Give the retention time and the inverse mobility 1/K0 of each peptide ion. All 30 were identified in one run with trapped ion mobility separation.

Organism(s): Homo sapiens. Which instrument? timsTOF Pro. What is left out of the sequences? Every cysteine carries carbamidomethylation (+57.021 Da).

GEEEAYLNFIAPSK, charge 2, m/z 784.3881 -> 1/K0 1.047, RT 69.1 min
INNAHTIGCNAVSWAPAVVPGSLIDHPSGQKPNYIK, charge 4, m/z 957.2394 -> 1/K0 1.119, RT 67.1 min
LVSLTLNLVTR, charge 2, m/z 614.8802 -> 1/K0 0.946, RT 74.2 min
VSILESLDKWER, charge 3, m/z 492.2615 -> 1/K0 0.799, RT 71.1 min
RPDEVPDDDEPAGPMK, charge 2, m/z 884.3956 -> 1/K0 1.054, RT 34.1 min
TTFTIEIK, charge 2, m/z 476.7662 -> 1/K0 0.820, RT 53.1 min
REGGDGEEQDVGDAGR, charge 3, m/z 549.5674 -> 1/K0 0.788, RT 17.2 min
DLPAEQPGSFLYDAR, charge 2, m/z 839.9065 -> 1/K0 1.064, RT 69.3 min
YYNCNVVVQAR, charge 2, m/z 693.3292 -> 1/K0 0.964, RT 36.8 min
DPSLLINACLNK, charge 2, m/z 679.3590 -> 1/K0 1.005, RT 64.2 min
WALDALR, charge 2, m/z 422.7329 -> 1/K0 0.780, RT 57.9 min
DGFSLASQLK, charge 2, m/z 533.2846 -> 1/K0 0.881, RT 57.6 min
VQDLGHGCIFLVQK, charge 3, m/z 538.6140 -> 1/K0 0.828, RT 53.2 min
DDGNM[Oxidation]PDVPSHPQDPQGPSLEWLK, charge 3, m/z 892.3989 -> 1/K0 0.958, RT 66.5 min
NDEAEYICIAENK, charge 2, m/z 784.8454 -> 1/K0 1.020, RT 49.8 min
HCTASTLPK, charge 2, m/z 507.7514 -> 1/K0 0.847, RT 7.7 min
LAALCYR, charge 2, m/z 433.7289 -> 1/K0 0.812, RT 35.9 min
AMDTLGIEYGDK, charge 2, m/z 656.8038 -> 1/K0 0.955, RT 51.4 min
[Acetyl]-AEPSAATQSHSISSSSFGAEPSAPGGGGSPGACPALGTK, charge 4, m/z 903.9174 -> 1/K0 1.127, RT 58.3 min
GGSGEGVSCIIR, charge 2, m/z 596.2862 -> 1/K0 0.897, RT 37.8 min
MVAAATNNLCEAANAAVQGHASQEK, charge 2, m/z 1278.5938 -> 1/K0 1.305, RT 51.2 min
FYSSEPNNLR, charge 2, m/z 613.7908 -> 1/K0 0.922, RT 33.4 min
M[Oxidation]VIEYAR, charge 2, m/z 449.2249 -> 1/K0 0.827, RT 27.5 min
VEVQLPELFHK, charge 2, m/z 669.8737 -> 1/K0 1.003, RT 66.9 min
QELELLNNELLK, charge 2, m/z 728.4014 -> 1/K0 1.029, RT 74.6 min
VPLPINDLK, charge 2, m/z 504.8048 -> 1/K0 0.871, RT 56.8 min
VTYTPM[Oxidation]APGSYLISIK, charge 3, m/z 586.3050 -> 1/K0 0.861, RT 70.9 min
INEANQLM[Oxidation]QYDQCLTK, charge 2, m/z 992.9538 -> 1/K0 1.136, RT 53.9 min
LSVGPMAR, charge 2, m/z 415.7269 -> 1/K0 0.770, RT 35.1 min
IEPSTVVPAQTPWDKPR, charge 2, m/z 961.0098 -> 1/K0 1.149, RT 54.0 min